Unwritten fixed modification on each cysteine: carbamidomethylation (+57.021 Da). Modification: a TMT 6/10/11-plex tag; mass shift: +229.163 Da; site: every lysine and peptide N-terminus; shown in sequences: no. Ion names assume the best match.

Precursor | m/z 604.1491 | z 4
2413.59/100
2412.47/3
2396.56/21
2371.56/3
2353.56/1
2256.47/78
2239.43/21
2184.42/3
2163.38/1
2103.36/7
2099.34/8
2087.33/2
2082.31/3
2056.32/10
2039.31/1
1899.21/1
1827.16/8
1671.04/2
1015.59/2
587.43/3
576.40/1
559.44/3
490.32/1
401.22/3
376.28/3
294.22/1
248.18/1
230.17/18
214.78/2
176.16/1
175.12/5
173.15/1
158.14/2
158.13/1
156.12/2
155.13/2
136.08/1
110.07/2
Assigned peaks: y(1) +K (376.28) | y(7) (1015.59) | y(10) +PKK (1827.16) | b(1) +K (587.43) | b(1)²⁺ (294.22) | a(1) (559.44) | precursor (2413.59) | intact tag (230.17)
Possible identities: {"KPKKPNSANRK": 0.90}
Chemical formula: C94[13C]20H198N25[15N]5O25
Calculated mass: 2412.5667 Da
Error: +0.2 ppm
Share of listed intensity explained: 42%
Backbone bonds with an ion: 3 of 10
Measured neutral mass: 2412.567 Da

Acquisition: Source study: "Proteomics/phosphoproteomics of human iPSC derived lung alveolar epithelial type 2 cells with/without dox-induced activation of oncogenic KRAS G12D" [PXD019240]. The sample was obtained from Homo sapiens. The proteins had been digested by trypsin. Data were collected on Q Exactive HF-X. Where isotope peaks gave a fragment's charge, it was converted to its singly charged m/z.